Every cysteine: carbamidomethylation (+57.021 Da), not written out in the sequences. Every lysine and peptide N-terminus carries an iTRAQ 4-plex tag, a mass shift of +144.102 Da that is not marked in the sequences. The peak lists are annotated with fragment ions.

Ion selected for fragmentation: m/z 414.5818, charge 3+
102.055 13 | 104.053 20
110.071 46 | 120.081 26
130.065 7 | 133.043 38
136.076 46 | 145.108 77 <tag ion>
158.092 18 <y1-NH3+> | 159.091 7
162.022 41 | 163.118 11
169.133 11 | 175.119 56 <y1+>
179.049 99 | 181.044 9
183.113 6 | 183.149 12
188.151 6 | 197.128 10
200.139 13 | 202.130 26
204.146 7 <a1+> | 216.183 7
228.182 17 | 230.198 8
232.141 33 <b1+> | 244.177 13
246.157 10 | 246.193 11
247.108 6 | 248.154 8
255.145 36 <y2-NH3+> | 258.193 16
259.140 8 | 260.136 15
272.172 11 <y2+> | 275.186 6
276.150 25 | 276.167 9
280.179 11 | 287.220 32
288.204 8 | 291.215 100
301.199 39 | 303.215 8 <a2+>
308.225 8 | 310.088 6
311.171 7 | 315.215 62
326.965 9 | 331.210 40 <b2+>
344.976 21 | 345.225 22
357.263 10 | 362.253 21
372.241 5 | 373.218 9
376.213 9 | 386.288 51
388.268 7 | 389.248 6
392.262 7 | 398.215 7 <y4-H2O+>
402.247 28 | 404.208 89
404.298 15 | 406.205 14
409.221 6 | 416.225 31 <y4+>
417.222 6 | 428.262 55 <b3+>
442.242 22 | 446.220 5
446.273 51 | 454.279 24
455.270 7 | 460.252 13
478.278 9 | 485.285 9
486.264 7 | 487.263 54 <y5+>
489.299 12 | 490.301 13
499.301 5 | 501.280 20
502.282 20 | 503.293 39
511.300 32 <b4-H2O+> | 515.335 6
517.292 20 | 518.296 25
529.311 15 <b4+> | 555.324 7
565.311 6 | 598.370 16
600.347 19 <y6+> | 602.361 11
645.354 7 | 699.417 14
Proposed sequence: SVPTLIAGSPR
Conf.: near certain
Modified residues: only the fixed ones
Chemical formula: C52[13C]3H96N15[15N]O16
Error: -2.1 ppm
Bonds covered: 9 of 10
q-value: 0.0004
Precursor neutral mass: 1240.724 Da
Order taken from the database: G8-S9

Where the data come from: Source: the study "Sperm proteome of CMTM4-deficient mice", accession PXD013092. The sample material stems from Mus musculus. Experimental condition: material: sperm; itraq mix: Cmtm4 knockout and wild type. Protease: trypsin. Instrument for these spectra: Q Exactive.